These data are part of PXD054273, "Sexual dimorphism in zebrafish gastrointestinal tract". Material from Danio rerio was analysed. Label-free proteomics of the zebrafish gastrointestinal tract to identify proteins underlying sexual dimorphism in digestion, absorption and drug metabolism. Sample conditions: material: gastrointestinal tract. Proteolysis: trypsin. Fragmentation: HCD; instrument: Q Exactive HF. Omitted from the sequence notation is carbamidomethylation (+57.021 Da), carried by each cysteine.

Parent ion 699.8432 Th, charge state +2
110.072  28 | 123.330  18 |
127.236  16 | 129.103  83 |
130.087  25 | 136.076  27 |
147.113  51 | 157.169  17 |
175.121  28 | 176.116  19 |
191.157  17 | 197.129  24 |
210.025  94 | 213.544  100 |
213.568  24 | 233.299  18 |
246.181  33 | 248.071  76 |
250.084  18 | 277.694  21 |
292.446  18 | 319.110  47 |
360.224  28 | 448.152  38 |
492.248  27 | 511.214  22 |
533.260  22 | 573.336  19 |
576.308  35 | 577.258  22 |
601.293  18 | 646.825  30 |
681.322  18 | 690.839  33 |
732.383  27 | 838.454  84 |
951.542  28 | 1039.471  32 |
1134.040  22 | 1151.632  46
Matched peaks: y1 +K at 147.11, y2 +V at 246.18, y3 +N at 360.22, y5 +NV at 573.34, y7 +HQ at 838.45, y8 +L at 951.54, y10 +AE at 1151.63, y10 2+ at 576.31, b2 +SC at 248.07, b3 +A at 319.11, b4 +E at 448.15, b9 at 1039.47, b10 2+ +N at 577.26, y1-H2O at 129.10, y1-NH3 at 130.09, prec-H2O 2+ at 690.84, imm(H) at 110.07
Likeliest peptide: SCAELHQNVNVK (confidence 0.99)
Mods: only the fixed ones | Chemical formula: C57H95N19O20S | Theoretical neutral mass: 1397.6721 Da | Explained intensity: 52% | Bonds covered: 8 of 11 | Order not shown by the fragments: S1-C2, H6-Q7, N8-V9